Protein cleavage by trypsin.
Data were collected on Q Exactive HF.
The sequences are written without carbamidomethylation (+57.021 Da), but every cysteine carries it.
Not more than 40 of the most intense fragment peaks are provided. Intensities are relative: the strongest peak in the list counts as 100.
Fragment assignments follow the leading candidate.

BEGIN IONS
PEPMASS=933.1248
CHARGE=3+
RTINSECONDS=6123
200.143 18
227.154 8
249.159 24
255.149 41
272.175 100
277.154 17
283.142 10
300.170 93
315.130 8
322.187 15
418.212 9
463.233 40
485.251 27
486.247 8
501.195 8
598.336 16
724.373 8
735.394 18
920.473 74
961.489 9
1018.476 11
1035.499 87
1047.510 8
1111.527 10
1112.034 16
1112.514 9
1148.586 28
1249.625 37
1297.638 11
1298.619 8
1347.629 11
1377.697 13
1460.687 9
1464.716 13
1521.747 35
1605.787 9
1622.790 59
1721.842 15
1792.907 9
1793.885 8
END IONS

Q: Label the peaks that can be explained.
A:
ion	m/z
y2 +FR	322.19
y3 +Y	485.25
y4 +L	598.34
y5 +H	735.39
y7 +GQ	920.47
y8 +N(deam)	1035.50
y9 +I	1148.59
y10 +T	1249.63
y11 +Q	1377.70
y12 +S	1464.72
y13 +G	1521.75
y14 +T	1622.79
y15 +V	1721.84
y16 +A	1792.91
y21^2+	1111.53
b2 +WL	300.17
b3 +Y	463.23
y24-17^2+	1297.64
a2	272.18
internal-LY-28	249.16
internal-LY	277.15
internal-DGAA	315.13
y21^2+ isotope	1112.03

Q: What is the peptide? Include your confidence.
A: WLYLGEDGAAVTGSQTIN(deam)GQHLYFR
P(correct): 99%

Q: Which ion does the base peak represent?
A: The annotation at m/z 272.175 is a2, which stands for the first 2 residues (WL), charge 1+, minus CO.